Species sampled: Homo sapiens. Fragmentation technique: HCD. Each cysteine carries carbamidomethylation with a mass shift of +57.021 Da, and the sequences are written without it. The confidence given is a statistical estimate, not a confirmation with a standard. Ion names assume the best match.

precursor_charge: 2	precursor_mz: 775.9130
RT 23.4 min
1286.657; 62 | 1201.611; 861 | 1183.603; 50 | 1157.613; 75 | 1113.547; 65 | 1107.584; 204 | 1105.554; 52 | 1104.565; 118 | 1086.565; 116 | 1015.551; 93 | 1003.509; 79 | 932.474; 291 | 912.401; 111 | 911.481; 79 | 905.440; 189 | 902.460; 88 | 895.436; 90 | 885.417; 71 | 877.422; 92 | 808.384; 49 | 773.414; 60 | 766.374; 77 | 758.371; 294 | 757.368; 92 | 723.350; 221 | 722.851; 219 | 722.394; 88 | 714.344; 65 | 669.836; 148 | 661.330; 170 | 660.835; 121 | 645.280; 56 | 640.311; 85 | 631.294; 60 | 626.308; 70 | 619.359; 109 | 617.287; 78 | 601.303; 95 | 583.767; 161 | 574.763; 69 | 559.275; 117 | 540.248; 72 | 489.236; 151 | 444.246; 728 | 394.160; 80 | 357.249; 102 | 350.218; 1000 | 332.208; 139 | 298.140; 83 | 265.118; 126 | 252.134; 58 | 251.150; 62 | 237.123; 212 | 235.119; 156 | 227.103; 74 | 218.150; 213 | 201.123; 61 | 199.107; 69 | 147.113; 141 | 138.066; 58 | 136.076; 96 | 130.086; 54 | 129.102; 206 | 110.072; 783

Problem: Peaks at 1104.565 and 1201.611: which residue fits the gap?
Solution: Observed difference: 97.046. Matching residue: proline (P). Residue mass: 97.053.

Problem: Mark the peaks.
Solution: immonium H = 110.072, y1-H2O = 129.102, y1-NH3 = 130.086, immonium Y = 136.076, y1 = 147.113, internal-PT = 199.107, y2-NH3 = 201.123, y2 = 218.150, internal-PE = 227.103, internal-HP = 235.119, internal-LH = 251.150, internal-PEA = 298.140, b3-H2O = 332.208, b3 = 350.218, y4 = 444.246, internal-PLYD = 489.236, y5 = 559.275, y11²⁺ = 601.303, b6 = 619.359, y12-H2O²⁺ = 660.835, y12-NH3²⁺ = 661.330, y12²⁺ = 669.836, y8 = 932.474, y9 = 1003.509, y10 = 1104.565, b10 = 1107.584, y11-H2O = 1183.603, y11 = 1201.611

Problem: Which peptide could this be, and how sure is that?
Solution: VLHPTAPLYDPEAK
ID confidence: confident
Other contenders: -

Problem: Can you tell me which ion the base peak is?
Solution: The peak at m/z 350.218 is assigned to b3, which represents the first 3 residues (VLH), charge 1+.

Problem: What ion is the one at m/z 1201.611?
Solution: The peak at m/z 1201.611 is y11: the last 11 residues (PTAPLYDPEAK), charge 1+.

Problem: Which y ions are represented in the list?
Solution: y1, y2, y4, y5, y8, y9, y10, y11 and y12.

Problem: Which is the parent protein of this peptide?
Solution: Mitochondrial Rho GTPase 2 (RHOT2, Q8IXI1), residues 166 to 179.